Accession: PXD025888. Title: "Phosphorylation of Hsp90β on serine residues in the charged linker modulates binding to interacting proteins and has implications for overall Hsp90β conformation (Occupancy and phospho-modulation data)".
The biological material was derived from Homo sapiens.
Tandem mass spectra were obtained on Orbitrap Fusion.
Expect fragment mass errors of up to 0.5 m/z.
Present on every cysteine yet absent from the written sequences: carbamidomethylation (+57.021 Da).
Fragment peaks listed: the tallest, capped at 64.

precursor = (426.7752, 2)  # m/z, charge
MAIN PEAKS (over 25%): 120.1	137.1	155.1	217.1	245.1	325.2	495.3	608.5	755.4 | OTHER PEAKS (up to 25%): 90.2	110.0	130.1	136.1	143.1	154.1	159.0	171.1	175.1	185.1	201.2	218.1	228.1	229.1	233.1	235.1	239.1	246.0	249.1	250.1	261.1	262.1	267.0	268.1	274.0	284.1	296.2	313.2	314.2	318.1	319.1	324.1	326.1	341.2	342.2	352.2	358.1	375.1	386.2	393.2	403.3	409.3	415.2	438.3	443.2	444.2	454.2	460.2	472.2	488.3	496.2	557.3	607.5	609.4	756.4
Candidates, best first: {"PFLGIGLK(+8.01)": "very high"}
PTMs: a heavy SILAC label on K8
Calculated mass: 851.5360 Da
Error: -0.2 ppm
Explained intensity: 66%
Bonds covered: 7 of 7
Observed mass: 851.536 Da
Peak assignments:
155.1: y1 +K(+8.01)
268.1: y2 +L
325.2: y3 +G
438.3: y4 +I
495.3: y5 +G
608.5: y6 +L
755.4: y7 +F
245.1: b2 +PF
358.1: b3 +L
415.2: b4 +G
137.1: y1-H2O
228.1: b2-NH3
341.2: b3-NH3
217.1: a2
557.3: a6
120.1: immonium F
496.2: y5 iso1
609.4: y6 iso1
756.4: y7 iso1